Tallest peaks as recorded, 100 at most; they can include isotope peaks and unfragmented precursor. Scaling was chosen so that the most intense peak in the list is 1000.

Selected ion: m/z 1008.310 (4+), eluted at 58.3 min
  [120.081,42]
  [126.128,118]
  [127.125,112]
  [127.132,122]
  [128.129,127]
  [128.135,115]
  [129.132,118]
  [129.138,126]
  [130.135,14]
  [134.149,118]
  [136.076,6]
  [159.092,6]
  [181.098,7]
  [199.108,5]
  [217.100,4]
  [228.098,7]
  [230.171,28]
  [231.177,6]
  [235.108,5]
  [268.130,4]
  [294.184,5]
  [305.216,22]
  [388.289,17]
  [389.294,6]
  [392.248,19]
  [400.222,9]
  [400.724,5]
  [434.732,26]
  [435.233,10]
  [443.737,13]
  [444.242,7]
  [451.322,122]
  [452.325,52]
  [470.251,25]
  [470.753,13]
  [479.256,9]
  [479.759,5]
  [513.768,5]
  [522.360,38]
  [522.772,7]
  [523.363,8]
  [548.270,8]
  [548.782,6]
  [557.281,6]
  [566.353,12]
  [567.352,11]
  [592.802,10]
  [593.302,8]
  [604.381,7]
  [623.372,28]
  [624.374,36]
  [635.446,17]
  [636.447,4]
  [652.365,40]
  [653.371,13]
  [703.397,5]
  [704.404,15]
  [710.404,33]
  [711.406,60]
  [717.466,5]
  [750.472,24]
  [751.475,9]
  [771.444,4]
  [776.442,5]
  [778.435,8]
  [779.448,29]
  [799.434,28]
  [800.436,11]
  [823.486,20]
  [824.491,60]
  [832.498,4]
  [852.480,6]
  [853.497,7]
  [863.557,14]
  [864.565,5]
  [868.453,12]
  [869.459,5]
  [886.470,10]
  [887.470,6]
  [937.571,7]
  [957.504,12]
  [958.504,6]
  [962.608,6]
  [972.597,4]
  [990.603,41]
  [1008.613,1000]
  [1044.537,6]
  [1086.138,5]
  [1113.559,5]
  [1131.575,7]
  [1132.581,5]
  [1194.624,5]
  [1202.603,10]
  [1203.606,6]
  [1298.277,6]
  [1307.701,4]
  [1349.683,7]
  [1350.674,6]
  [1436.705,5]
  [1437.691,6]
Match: [TMTpro]-SPYFSASSAFSPTILSSDK[TMTpro]ETIEIIDLAK[TMTpro]
Match probability: 0.99
Elemental formula: C165[13C]21H296N34[15N]6O57; Matched intensity: 49%; Bonds covered: 15 of 28; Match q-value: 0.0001; Protein: Kinesin-like protein KIF21A (Kif21a, Q9QXL2); Position in protein: 514-542; Species: Mus musculus; Measured neutral mass: 4029.211 Da; Order taken from the database: P2-Y3, P12-I24
Fragment ions: 451.322 (y(1)) | 522.360 (y(2)) | 635.446 (y(3)) | 750.472 (y(4)) | 863.557 (y(5)) | 392.248 (b(1)) | 652.365 (b(3)) | 799.434 (b(4)) | 886.470 (b(5)) | 957.504 (b(6)) | 1044.537 (b(7)) | 1131.575 (b(8)) | 1202.603 (b(9)) | 1349.683 (b(10)) | 1436.705 (b(11)) | 868.453 (b(5)-H2O) | 1113.559 (b(8)-H2O) | 624.374 (a(3)) | 771.444 (a(4)) | 778.435 (int(DK[TMTpro]ET)) | 120.081 (imm(F)) | 136.076 (imm(Y)) | 305.216 (intact tag) | 126.128 (reporter) | 127.125 (reporter) | 127.132 (reporter) | 128.129 (reporter) | 128.135 (reporter) | 129.132 (reporter) | 129.138 (reporter) | 130.135 (reporter) | 134.149 (reporter) | 452.325 (y(1) M+1) | 523.363 (y(2) M+1) | 636.447 (y(3) M+1) | 653.371 (b(3) M+1) | 751.475 (y(4) M+1) | 800.436 (b(4) M+1) | 864.565 (y(5) M+1) | 869.459 (b(5)-H2O M+1) | 887.470 (b(5) M+1) | 958.504 (b(6) M+1) | 1132.581 (b(8) M+1) | 1203.606 (b(9) M+1) | 1350.674 (b(10) M+1)

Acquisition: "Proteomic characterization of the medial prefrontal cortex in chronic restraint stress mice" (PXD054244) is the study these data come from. Species sampled: Mus musculus. Conditions of this sample: material: medial prefrontal cortex. For digestion, trypsin was used. The data come from Orbitrap Fusion Lumos.